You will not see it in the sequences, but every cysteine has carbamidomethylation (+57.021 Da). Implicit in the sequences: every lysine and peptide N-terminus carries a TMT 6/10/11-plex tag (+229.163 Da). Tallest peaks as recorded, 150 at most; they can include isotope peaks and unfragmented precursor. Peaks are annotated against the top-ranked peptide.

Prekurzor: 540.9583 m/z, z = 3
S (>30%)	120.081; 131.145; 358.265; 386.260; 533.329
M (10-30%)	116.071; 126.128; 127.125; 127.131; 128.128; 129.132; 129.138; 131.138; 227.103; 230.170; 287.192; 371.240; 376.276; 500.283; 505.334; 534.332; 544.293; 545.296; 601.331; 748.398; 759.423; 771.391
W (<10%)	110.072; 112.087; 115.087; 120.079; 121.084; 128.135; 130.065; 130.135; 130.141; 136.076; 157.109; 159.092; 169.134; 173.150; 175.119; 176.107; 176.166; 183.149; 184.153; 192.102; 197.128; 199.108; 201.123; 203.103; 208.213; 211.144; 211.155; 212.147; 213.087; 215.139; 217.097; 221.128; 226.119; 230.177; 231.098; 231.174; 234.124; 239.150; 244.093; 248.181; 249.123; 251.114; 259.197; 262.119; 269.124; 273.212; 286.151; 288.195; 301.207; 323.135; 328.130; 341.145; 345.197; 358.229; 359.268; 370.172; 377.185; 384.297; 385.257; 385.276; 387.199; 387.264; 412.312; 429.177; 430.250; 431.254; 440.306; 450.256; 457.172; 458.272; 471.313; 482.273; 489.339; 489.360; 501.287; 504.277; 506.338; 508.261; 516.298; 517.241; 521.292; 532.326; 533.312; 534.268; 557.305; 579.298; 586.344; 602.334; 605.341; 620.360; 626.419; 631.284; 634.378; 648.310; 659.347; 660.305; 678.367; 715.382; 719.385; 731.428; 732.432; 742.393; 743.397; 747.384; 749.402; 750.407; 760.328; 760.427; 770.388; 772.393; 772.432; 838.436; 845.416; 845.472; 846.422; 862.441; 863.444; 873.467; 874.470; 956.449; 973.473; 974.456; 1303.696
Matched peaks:
116.071: y1
215.139: y2
371.240: y3
500.283: y4
601.331: y5
748.398: y6
862.441: y7
287.192: b1
386.260: b2
533.329: b3
759.423: b5
873.467: b6
197.128: y2-H2O
482.273: y4-H2O
845.416: y7-NH3
973.473: y8-H2O
974.456: y8-NH3
259.197: a1
358.265: a2
505.334: a3
731.428: a5
845.472: a6
199.108: int(PE-CO)
203.103: int(TE-CO)
213.087: int(TE-H2O)
221.128: int(FT-CO)
227.103: int(PE)
231.098: int(TE)
234.124: int(NF-CO)
244.093: int(EN)
249.123: int(FT)
262.119: int(NF)
286.151: int(ER)
323.135: int(PEN-H2O)
341.145: int(PEN)
387.199: int(TER)
534.268: int(FTER)
112.087: imm(R-NH3)
120.081: imm(F)
230.170: whole tag
126.128: reporter
127.125: reporter
127.131: reporter
128.128: reporter
128.135: reporter
129.132: reporter
129.138: reporter
130.135: reporter
130.141: reporter
131.138: reporter
131.145: reporter
121.084: imm(F) isotope
231.174: whole tag isotope
288.195: b1 isotope
359.268: a2 isotope
387.264: b2 isotope
501.287: y4 isotope
506.338: a3 isotope
534.332: b3 isotope
602.334: y5 isotope
732.432: a5 isotope
749.402: y6 isotope
750.407: y6 2nd isotope
760.427: b5 isotope
846.422: y7-NH3 isotope
863.444: y7 isotope
874.470: b6 isotope
Interpretation: GVFPENFTERVP
Match confidence: firm, 99%
Monoisotopic mass: 1619.8510 Da; Bond coverage: 10 of 11; From protein: Myc box-dependent-interacting protein 1 (BIN1, O00499); Residues: 582-593

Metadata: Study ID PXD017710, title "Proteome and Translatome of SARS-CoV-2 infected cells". The sample originates from Homo sapiens. Sample conditions: run type: fraction series; material: cells; fraction: 4. Enzymatic digestion was performed using trypsin. Fragmentation was carried out by HCD, with Q Exactive HF as the instrument.